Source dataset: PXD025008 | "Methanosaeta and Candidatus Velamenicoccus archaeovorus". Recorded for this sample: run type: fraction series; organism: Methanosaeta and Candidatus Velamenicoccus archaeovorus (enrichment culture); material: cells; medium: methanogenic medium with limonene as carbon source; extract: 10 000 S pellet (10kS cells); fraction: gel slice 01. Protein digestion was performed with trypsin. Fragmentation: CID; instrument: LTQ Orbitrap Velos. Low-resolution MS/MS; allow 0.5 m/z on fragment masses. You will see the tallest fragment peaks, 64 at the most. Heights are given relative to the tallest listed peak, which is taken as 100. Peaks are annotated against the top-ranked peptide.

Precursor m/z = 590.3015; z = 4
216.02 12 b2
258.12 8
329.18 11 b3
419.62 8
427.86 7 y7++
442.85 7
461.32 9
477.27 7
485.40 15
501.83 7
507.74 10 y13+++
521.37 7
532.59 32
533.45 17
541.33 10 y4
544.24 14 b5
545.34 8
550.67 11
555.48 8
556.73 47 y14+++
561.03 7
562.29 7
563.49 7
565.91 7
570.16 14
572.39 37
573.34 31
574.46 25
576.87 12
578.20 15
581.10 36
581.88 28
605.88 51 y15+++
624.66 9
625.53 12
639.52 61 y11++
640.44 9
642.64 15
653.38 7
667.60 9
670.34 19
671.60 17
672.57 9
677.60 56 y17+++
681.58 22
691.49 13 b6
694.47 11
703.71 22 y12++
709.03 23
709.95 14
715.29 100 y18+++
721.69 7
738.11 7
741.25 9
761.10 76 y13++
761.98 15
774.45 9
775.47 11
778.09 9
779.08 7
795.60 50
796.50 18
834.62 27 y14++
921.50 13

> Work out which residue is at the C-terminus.
It is arginine (R).

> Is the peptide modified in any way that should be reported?
Yes, this peptide has oxidation on M7.

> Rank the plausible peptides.
* SQLSQFM(ox)DQVNPLAELTHKR (confidence 99%)

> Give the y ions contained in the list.
y4, y7, y11, y12, y13, y14, y15, y17 and y18.